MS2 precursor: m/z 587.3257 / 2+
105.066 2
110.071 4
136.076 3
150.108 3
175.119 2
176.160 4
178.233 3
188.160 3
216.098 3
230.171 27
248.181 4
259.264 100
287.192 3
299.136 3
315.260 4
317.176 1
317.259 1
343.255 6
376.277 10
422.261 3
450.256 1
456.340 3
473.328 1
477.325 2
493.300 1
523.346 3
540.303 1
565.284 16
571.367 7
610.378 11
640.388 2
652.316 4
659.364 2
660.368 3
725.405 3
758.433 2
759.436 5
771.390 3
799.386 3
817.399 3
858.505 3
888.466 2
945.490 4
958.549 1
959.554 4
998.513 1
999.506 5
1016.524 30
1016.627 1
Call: SQTVVWAAGVR (low)
Neutral mass: 1172.637 Da
What each peak is: y1 175.119; b2 216.098; b3-H2O 299.136; y6 659.364; y7 758.433; y9 958.549

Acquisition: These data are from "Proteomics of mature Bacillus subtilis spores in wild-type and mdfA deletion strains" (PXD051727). Species: Bacillus subtilis PY79. The sample: strain: PY79; material: mature spores; extract: high pH reversed-phase peptide fraction; fraction: 4. The protease used was trypsin. The instrument was Orbitrap Fusion.